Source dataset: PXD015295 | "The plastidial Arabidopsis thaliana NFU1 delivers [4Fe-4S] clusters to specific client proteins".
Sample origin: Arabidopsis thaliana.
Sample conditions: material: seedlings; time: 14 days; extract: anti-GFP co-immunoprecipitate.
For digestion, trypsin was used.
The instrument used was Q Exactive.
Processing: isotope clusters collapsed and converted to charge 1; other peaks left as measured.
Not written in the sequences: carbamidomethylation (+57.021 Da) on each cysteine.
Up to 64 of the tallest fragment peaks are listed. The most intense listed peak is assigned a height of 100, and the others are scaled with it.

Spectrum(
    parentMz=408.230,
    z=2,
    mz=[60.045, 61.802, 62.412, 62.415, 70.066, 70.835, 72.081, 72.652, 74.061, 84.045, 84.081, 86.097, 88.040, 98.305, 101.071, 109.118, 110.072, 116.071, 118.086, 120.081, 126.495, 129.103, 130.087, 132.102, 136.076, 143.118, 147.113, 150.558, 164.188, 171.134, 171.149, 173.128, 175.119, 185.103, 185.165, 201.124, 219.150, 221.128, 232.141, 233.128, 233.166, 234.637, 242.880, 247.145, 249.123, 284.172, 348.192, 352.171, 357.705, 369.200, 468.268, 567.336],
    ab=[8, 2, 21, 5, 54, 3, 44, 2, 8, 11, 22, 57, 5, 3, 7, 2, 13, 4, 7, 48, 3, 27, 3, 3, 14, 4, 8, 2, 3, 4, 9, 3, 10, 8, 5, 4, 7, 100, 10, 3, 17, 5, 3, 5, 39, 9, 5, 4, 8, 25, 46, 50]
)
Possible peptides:
1) TFVVHGR, high, 99%
PTMs: none
Chemical formula: C37H58N12O9
Calculated monoisotopic mass: 814.4450 Da
Intensity explained: 56%
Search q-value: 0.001
Protein's organism: Arabidopsis thaliana
Measured neutral mass: 814.445 Da
Specificity: one end was not made by the enzyme
Peak labels: imm V at 72.08 | a1 at 74.06 | imm H at 110.07 | imm F at 120.08 | y1 at 175.12 | int(FV-CO) at 219.15 | a2 at 221.13 | y2 at 232.14 | y4(2+) at 234.64 | int(FV) at 247.15 | b2 at 249.12 | y5(2+) at 284.17 | b3 at 348.19 | y3-NH3 at 352.17 | y6(2+) at 357.71 | y3 at 369.20 | y4 at 468.27 | y5 at 567.34